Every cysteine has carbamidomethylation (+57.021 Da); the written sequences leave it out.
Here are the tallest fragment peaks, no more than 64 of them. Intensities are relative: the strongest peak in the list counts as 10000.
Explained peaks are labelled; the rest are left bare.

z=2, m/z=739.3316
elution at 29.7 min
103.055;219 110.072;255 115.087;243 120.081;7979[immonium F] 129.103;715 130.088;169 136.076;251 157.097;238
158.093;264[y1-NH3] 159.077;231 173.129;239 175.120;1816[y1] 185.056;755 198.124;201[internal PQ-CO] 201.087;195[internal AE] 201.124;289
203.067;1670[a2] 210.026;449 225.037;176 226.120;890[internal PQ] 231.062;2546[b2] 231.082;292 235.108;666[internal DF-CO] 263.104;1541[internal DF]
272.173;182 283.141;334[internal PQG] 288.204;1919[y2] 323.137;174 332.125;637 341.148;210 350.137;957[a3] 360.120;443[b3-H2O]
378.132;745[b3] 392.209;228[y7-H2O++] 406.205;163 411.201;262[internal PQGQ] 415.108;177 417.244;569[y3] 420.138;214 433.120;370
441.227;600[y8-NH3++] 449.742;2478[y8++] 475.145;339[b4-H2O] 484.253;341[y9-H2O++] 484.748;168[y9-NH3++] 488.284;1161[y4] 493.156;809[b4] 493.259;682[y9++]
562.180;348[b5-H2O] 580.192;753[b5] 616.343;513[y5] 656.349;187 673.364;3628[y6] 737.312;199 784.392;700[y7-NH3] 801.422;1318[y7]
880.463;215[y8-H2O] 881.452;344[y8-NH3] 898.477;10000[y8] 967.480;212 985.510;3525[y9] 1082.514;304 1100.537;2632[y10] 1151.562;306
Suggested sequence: DDFDSPQGQAELR, 99%
Formula: C61H92N18O25 | Calculated mass: 1476.6481 Da | Precursor error: +0.4 ppm | Share of listed intensity explained: 87% | Backbone bonds with an ion: 11 of 12 | Observed mass: 1476.649 Da

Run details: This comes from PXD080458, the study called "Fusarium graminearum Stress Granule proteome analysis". Biological source: Fusarium graminearum. Sample conditions: extract: stress granule-enriched fraction. Enzyme used for proteolysis: trypsin. For these measurements the instrument was Q Exactive.